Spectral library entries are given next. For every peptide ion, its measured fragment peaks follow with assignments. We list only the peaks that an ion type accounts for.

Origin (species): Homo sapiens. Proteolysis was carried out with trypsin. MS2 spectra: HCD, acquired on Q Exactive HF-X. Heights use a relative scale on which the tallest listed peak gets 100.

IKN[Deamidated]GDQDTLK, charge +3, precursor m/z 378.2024
* 101.072 -> 9 immonium Q
* 129.103 -> 100 y(1)-H2O
* 130.087 -> 29 y(1)-NH3
* 147.114 -> 46 y(1)
* 242.188 -> 7 b(2)
* 260.198 -> 14 y(2)
* 265.136 -> 7 b(5)++
* 361.247 -> 16 y(3)
* 416.178 -> 13 int(KN[Deamidated]GD)
* 476.274 -> 20 y(4)
* 501.744 -> 28 y(9)-NH3++
* 510.258 -> 22 y(9)++
* 529.260 -> 7 b(5)
* 587.308 -> 18 y(5)-NH3
* 874.388 -> 7 y(8)-NH3
* 891.408 -> 9 y(8)
Certainty: 0.90

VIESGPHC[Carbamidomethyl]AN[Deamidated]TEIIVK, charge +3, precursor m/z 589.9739
* 129.103 -> 19 y(1)-H2O
* 130.087 -> 9 y(1)-NH3
* 147.114 -> 25 y(1)
* 185.166 -> 100 a(2)
* 213.161 -> 26 b(2)
* 246.183 -> 19 y(2)
* 359.267 -> 9 y(3)
* 641.827 -> 6 y(11)++
* 670.340 -> 6 y(12)++
* 713.859 -> 14 y(13)++
* 769.375 -> 22 y(14)-H2O++
* 778.382 -> 32 y(14)++
* 834.922 -> 11 y(15)++
* 835.429 -> 13 y(15)++ 13C
Certainty: 0.85